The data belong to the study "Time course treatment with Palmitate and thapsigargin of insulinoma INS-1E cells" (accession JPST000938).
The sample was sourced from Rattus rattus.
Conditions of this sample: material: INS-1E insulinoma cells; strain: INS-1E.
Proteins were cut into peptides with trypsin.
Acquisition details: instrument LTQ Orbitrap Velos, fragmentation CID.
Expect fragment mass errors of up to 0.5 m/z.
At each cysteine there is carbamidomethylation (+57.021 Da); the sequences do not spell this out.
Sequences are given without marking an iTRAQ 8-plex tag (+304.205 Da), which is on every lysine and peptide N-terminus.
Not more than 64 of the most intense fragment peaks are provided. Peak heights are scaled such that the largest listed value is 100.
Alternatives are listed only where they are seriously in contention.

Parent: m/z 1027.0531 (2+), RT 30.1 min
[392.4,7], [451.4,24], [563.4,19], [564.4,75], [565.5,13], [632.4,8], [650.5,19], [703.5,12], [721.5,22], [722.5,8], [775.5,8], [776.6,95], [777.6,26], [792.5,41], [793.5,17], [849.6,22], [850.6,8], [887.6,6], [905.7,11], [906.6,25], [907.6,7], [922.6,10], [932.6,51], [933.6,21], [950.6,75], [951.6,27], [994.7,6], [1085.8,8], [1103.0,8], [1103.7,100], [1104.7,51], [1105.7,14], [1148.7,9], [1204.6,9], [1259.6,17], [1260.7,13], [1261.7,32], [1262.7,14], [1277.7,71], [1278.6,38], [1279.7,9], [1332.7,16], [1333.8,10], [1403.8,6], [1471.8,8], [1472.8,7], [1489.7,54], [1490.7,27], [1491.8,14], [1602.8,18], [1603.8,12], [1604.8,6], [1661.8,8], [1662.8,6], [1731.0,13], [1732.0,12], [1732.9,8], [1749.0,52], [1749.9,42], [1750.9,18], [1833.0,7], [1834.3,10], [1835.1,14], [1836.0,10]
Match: SGNSAAGTPTEPDLK - 99%
Modifications: only the fixed ones
Formula: C73[13C]14H145N23[15N]2O31
Explained intensity: 78%
Backbone bonds with an ion: 11 of 14
From protein: Nucleolar protein 1 (Nop2, D4ACW1)
Residues: 580-594
Measured neutral mass: 2052.092 Da
Order not shown by the fragments: G2-N3, P9-T10, P12-D13
Peaks accounted for: 451.4 is y1; 564.4 is y2; 776.6 is y4; 905.7 is y5; 1103.7 is y7; 1261.7 is y9; 1332.7 is y10; 1403.8 is y11; 1661.8 is y14; 392.4 is b1; 563.4 is b3; 650.5 is b4; 721.5 is b5; 792.5 is b6; 849.6 is b7; 950.6 is b8; 1148.7 is b10; 1277.7 is b11; 1489.7 is b13; 1602.8 is b14; 887.6 is y5-H2O; 1085.8 is y7-H2O; 632.4 is b4-H2O; 703.5 is b5-H2O; 775.5 is b6-NH3; 932.6 is b8-H2O; 1259.6 is b11-H2O; 1471.8 is b13-H2O; 565.5 is y2 isotope; 722.5 is b5 isotope; 777.6 is y4 isotope; 793.5 is b6 isotope; 850.6 is b7 isotope; 933.6 is b8-H2O isotope; 951.6 is b8 isotope; 1104.7 is y7 isotope; 1262.7 is y9 isotope; 1278.6 is b11 isotope; 1333.8 is y10 isotope; 1490.7 is b13 isotope; 1603.8 is b14 isotope; 1662.8 is y14 isotope